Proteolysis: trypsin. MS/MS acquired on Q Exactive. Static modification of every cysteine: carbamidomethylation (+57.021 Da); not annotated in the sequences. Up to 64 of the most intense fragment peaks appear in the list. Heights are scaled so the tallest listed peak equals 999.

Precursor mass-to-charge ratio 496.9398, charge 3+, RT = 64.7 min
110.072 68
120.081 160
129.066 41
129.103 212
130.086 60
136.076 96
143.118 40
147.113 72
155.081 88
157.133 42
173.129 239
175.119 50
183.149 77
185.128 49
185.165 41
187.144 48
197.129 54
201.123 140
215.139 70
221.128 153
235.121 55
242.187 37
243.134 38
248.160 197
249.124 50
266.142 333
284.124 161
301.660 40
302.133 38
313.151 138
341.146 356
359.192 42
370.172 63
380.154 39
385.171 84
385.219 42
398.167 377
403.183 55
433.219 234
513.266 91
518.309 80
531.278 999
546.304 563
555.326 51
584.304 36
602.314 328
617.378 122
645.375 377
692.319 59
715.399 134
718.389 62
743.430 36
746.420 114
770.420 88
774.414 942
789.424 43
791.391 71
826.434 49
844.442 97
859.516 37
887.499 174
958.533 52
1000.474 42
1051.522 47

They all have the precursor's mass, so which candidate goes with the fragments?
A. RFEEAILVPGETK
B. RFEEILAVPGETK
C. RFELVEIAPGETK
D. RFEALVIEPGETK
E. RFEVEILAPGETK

Which one? C, RFELVEIAPGETK. Matched fragment ions of the b and y series: 7 for A, 6 for B, 14 for C, 6 for D and 11 for E.

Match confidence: 99%
Ion assignments: immonium F at 120.08; y1-H2O at 129.10; y1-NH3 at 130.09; y1 at 147.11; int(PG) at 155.08; int(IA-CO) at 157.13; int(IA) at 185.13; int(EL-CO) at 215.14; int(EL) at 243.13; y2 at 248.16; y5++ at 266.14; int(PGE) at 284.12; y6++ at 301.66; y3-H2O at 359.19; int(PGET) at 385.17; b3 at 433.22; y5-H2O at 513.27; a4 at 518.31; y5 at 531.28; b4 at 546.30; y6-H2O at 584.30; y6 at 602.31; a5 at 617.38; b5 at 645.38; y7 at 715.40; a6 at 746.42; b6 at 774.41; y8-H2O at 826.43; y8 at 844.44; b7 at 887.50; b8 at 958.53